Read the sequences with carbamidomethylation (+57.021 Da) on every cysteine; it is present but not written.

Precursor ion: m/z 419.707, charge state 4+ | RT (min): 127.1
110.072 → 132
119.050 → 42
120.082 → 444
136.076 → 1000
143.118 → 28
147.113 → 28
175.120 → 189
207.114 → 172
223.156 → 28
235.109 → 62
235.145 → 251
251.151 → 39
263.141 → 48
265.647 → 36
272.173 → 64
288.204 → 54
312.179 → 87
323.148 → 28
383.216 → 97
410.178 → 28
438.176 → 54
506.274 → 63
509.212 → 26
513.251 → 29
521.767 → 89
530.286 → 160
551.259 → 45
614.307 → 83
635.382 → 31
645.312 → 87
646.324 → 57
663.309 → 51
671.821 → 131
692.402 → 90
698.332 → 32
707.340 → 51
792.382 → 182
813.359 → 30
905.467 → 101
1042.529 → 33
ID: VYAN[+0.9840]GQHLFDFAHR (confidence 0.99)
Modifications: deamidation on N4 | Calculated mass: 1674.7903 Da | Bonds covered: 11 of 13 | Source protein: Galectin-4 (LGALS4, P56470) | Protein positions: 287-300
Peak identities: {"136.076": "Y immonium", "120.082": "F immonium", "235.145": "a2", "175.120": "y1", "792.382": "y6", "207.114": "internal YA-CO", "530.286": "y4", "110.072": "H immonium", "671.821": "y11^2+", "905.467": "y7", "383.216": "y3", "521.767": "y8^2+", "645.312": "y5", "312.179": "y2", "614.307": "y10^2+", "235.109": "internal YA", "438.176": "internal N[+0.9840]GQH", "663.309": "y11-NH3^2+", "707.340": "y12^2+", "263.141": "b2", "251.151": "internal HL", "265.647": "y4^2+", "1042.529": "y8", "698.332": "y12-H2O^2+", "513.251": "internal HLFD", "223.156": "internal HL-CO", "323.148": "internal GQH"}

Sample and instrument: The sample derives from Homo sapiens. Conditions of this sample: material: colorectal tissue, microdissected cells (FFPE); clinical group: cancer. Protein cleavage by trypsin. These are HCD spectra.